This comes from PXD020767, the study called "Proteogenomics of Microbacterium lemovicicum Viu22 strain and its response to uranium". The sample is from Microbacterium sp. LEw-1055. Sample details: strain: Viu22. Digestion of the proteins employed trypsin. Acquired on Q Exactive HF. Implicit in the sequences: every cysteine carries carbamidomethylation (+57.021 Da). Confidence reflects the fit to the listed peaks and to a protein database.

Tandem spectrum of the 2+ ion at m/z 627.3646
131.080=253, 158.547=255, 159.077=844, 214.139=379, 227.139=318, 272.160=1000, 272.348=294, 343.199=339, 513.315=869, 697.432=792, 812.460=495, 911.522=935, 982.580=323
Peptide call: SALAVDAIPLQR
P(correct): 0.99
Also possible: none
PTMs: none
Elemental formula: C55H96N16O17
Intensity explained: 82%
Backbone bonds with an ion: 6 of 11
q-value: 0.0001
Order taken from the database: S1-A2, A7-I8, P9-R12
Assigned peaks: 513.32 [y4+]; 697.43 [y6+]; 812.46 [y7+]; 911.52 [y8+]; 982.58 [y9+]; 159.08 [b2+]; 272.16 [b3+]; 343.20 [b4+]; 131.08 [a2+]